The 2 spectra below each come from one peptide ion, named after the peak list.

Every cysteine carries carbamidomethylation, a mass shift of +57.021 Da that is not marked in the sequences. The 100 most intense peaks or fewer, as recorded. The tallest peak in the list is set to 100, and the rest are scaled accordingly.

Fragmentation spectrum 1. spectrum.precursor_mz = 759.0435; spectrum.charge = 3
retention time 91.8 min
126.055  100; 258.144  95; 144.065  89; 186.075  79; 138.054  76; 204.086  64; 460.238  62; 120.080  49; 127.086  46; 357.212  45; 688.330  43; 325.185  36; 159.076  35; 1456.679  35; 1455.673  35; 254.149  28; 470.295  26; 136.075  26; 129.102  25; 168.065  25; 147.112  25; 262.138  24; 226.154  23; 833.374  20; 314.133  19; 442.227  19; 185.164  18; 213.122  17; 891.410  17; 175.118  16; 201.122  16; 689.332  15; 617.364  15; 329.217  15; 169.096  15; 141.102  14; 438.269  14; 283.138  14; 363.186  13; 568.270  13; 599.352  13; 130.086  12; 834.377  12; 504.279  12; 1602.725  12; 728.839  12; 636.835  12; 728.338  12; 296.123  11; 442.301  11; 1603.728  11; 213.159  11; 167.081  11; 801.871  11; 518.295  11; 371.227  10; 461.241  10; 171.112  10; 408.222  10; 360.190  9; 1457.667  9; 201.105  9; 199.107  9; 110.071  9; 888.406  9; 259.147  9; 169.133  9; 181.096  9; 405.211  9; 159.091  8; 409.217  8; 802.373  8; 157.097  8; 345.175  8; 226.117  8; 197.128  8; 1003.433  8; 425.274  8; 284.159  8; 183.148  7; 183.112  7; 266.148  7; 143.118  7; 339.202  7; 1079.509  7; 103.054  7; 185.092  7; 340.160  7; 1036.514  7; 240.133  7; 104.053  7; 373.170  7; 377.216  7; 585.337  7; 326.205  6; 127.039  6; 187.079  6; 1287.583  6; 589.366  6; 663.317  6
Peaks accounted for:
  258.144 b3
  144.065 HexNAc fragment oxonium
  186.075 HexNAc-H2O oxonium
  138.054 HexNAc fragment oxonium
  204.086 HexNAc oxonium
  460.238 y4
  120.080 immonium F
  357.212 b4
  688.330 y6
  159.076 b2
  1456.679 y14 13C
  1455.673 y14
  470.295 b5
  129.102 y1-H2O
  168.065 HexNAc-2H2O oxonium
  147.112 y1
  262.138 y2
  314.133 PTD internal
  442.227 y4-H2O
  185.164 VI-CO internal
  689.332 y6 13C
  617.364 b6
  329.217 a4
  169.096 PA internal
  141.102 PA-CO internal
  283.138 PAN internal
  363.186 y3
  568.270 PANGLD internal
  599.352 b6-H2O
  130.086 y1-NH3
  1602.725 y15
  728.839 y14(2+) 13C
  728.338 y14(2+)
  296.123 PTD-H2O internal
  442.301 a5
  1603.728 y15 13C
  213.159 VI internal
  801.871 y15(2+)
  461.241 y4 13C
  171.112 GL internal
  199.107 PT internal
  888.406 y8
  259.147 b3 13C
  181.096 PT-H2O internal
  802.373 y15(2+) 13C
  157.097 GV internal
  345.175 y3-H2O
  1003.433 y9
  143.118 GL-CO internal
  339.202 b4-H2O
  340.160 PANG internal
  1036.514 Y0(2+)
  240.133 b3-H2O
  104.053 immonium M
  187.079 HexNAc-H2O oxonium 13C
  1287.583 y12
  589.366 a6
Leading candidate: TGVVIFPANGLDAEPMPTDK plus O-linked sugar of composition HexNAc1 (+203.079 Da), site not determined [fairly confident, 90%]
Observed mass: 2274.109 Da

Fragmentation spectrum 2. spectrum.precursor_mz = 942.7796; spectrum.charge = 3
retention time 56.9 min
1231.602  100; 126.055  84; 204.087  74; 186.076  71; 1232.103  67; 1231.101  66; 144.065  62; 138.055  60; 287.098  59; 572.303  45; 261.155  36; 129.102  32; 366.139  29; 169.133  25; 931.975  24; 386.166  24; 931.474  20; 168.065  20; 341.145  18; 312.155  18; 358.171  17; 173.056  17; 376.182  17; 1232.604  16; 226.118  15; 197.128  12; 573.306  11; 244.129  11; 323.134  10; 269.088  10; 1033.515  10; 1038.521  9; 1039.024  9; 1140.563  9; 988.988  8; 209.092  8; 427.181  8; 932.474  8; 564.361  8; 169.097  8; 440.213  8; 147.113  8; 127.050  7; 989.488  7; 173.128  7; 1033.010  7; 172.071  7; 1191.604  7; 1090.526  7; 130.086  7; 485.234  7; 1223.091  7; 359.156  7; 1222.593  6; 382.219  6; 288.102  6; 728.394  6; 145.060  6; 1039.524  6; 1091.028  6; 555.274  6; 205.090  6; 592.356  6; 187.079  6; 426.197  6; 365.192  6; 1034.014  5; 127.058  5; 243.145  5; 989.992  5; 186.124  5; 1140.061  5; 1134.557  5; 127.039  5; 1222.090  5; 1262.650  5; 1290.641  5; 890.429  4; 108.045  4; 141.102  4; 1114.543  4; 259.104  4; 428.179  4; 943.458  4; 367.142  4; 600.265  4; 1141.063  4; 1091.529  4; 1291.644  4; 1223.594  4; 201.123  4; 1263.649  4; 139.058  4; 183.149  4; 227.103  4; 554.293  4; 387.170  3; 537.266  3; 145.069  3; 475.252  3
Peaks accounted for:
  1231.602 Y0(2+) 13C
  204.087 HexNAc oxonium
  186.076 HexNAc-H2O oxonium
  1232.103 Y0(2+) 13C2
  1231.101 Y0(2+)
  144.065 HexNAc fragment oxonium
  138.055 HexNAc fragment oxonium
  287.098 b3
  572.303 y5
  261.155 y2
  129.102 y1-H2O
  366.139 HexHexNAc oxonium
  169.133 VP-CO internal
  931.975 y18(2+) 13C
  386.166 b4
  931.474 y18(2+)
  168.065 HexNAc-2H2O oxonium
  341.145 DPAG internal
  312.155 VDP internal
  358.171 y3-H2O
  173.056 b2
  376.182 y3
  1232.604 Y0(2+) 13C3
  226.118 PAG internal
  197.128 VP internal
  573.306 y5 13C
  244.129 y2-NH3
  269.088 b3-H2O
  1038.521 y20(2+)
  1039.024 y20(2+) 13C
  988.988 y19(2+)
  932.474 y18(2+) 13C2
  169.097 PA internal
  147.113 y1
  989.488 y19(2+) 13C
  172.071 GN internal
  1191.604 b12
  130.086 y1-NH3
  485.234 b5
  359.156 y3-NH3
  382.219 PAGR internal
  288.102 b3 13C
  728.394 y7
  145.060 a2
  1039.524 y20(2+) 13C2
  555.274 y5-NH3
  205.090 HexNAc oxonium 13C
  592.356 PAGRPI internal
  187.079 HexNAc-H2O oxonium 13C
  426.197 PVDN internal
  243.145 y2-H2O
  989.992 y19(2+) 13C2
  141.102 PA-CO internal
  259.104 a3
  428.179 PTND internal
  367.142 HexHexNAc oxonium 13C
  600.265 b6
  139.058 HexNAc fragment oxonium 13C
  554.293 y5-H2O
  387.170 b4 13C
  145.069 HexNAc fragment oxonium 13C
  475.252 y4
Leading candidate: DGNVVDPAGRPIPT[Glycan:O-HexNAc1Hex1]NDDGVPVDNK [fairly confident, 90%]
Molecular formula: C117H188N32O49
From protein: Uncharacterized protein (Bma-dig-1, A0A4E9F4E4)
Observed mass: 2825.317 Da

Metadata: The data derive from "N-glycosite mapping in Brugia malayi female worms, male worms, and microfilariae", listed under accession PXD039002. Source species: Brugia malayi. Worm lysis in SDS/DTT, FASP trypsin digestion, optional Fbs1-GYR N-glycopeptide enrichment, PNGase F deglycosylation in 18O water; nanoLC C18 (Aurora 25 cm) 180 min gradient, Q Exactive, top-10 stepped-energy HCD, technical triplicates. Sample conditions: material: microfilariae; time: microfilariae; treatment: PNGase F deglycosylation in 18O water; extract: total tryptic peptides (no enrichment). Cleavage enzyme: trypsin. Acquired on Q Exactive with HCD.